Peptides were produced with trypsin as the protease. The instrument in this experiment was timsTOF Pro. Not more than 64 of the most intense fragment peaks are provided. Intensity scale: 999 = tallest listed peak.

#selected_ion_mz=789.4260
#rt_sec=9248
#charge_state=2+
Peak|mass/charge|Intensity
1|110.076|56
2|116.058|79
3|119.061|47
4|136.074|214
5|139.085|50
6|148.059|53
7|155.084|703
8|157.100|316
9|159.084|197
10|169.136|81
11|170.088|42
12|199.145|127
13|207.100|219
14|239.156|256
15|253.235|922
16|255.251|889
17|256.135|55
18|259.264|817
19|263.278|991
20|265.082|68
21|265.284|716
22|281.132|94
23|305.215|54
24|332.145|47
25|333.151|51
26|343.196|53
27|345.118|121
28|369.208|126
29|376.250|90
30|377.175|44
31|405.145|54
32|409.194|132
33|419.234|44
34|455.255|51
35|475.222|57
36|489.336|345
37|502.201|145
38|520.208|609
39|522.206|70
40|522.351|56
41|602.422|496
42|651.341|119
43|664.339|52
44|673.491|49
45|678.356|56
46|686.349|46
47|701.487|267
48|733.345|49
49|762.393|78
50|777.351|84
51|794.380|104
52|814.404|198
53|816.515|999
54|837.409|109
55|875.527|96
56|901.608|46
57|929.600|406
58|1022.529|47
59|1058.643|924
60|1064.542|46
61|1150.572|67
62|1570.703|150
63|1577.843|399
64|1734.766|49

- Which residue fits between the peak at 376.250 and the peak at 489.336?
  Gap of 113.086 observed, consistent with residue mass 113.084 for leucine or isoleucine (L/I).

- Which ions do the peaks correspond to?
  816.515 = b5; 1058.643 = b7; 520.208 = y5; 602.422 = b3; 929.600 = b6; 1577.843 = precursor; 489.336 = b2; 701.487 = b4; 502.201 = y5-H2O; 376.250 = b1; 265.082 = y2; 305.215 = tag ion; 405.145 = y4-H2O; 673.491 = a4; 901.608 = a6

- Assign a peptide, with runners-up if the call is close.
  [+304.2071]-AILVDLEPGTMD [secure, 99%]

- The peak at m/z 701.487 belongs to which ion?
  Ion: b4. m/z: 701.487. Corresponds to the first 4 residues (AILV), charge 1+.

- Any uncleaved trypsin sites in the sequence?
  No site was missed.

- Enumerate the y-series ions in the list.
  y2 and y5.